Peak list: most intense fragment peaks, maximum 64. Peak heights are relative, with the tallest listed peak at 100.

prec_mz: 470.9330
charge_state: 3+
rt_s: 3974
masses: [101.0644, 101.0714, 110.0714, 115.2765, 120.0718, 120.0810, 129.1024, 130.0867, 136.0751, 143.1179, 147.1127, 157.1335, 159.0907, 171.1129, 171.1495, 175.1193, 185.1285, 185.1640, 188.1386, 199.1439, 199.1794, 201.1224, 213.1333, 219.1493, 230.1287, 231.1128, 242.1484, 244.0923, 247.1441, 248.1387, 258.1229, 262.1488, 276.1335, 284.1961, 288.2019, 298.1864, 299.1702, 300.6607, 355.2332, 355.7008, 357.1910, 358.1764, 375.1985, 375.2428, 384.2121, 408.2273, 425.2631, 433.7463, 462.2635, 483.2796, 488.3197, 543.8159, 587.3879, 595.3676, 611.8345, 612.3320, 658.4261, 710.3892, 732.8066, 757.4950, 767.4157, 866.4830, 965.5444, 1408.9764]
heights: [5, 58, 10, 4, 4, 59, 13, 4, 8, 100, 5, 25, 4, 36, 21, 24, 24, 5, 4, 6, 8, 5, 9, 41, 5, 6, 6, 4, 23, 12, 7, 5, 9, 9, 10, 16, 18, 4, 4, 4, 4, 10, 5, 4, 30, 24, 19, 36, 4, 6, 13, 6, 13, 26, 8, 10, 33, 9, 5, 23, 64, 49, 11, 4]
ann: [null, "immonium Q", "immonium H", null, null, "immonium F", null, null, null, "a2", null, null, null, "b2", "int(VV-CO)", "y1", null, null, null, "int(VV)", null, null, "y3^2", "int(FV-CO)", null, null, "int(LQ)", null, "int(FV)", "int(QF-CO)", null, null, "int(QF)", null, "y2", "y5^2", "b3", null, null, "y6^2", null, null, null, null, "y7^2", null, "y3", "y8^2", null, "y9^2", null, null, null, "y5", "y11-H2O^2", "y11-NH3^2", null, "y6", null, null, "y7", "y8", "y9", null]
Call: GLQFVVGDGLHLR
Est. probability: 99%
Lower-ranked matches: none in contention
Modified residues: none; Chemical formula: C64H103N19O17; Precursor error: -0.5 ppm; Organism: Homo sapiens; Neutral mass: 1409.777 Da; Stretches of unproven order: G1-L2, G9-L10
Another precursor seems to contribute: ALVAVLLSR/2 at m/z 471.31, with b2 = 185.1285; y2 = 262.1488; b3 = 284.1961; b4 = 355.2332; y4 = 488.3197; y5 = 587.3879; y6 = 658.4261; y7 = 757.4950

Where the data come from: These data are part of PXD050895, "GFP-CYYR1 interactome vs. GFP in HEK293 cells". Species: Homo sapiens. The sample: strain: HEK293; material: cell lysate; extract: GFP-Trap affinity pull-down. Cleavage enzyme: trypsin. Spectra from Q Exactive HF-X, fragmentation method HCD.